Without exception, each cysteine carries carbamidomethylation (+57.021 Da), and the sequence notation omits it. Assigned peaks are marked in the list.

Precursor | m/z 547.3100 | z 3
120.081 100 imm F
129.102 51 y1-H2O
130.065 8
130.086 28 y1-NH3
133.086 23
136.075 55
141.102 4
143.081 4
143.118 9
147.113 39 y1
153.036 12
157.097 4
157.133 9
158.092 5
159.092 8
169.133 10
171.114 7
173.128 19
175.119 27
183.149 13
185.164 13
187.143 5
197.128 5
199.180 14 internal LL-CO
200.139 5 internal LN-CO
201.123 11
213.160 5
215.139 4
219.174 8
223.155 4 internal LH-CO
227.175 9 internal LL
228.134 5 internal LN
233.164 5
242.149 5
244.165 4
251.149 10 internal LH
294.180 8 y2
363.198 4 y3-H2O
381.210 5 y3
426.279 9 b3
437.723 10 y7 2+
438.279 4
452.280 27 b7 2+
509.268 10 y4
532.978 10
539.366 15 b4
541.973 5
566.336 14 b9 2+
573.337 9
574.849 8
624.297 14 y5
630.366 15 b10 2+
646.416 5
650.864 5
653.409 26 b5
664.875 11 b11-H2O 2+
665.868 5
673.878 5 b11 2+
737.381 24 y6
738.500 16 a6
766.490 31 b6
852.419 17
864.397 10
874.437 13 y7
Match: [+43.0058]-RLLLNLHLDQSFK
Estimated confidence: almost certain, 99%
Modifications: carbamylation on the N-terminus; Elemental formula: C74H122N22O20; Share of listed intensity explained: 59%

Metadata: Sample organism: Homo sapiens. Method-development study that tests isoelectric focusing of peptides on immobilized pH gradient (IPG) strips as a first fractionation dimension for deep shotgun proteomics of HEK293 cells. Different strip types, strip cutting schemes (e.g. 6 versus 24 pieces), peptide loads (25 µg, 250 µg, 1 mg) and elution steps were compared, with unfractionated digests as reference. Sample details: run type: fraction series; strain: HEK293; material: cells; dose: 1 mg peptide; fraction: 06. Peptides were produced with trypsin as the protease. The spectra were recorded with HCD fragmentation.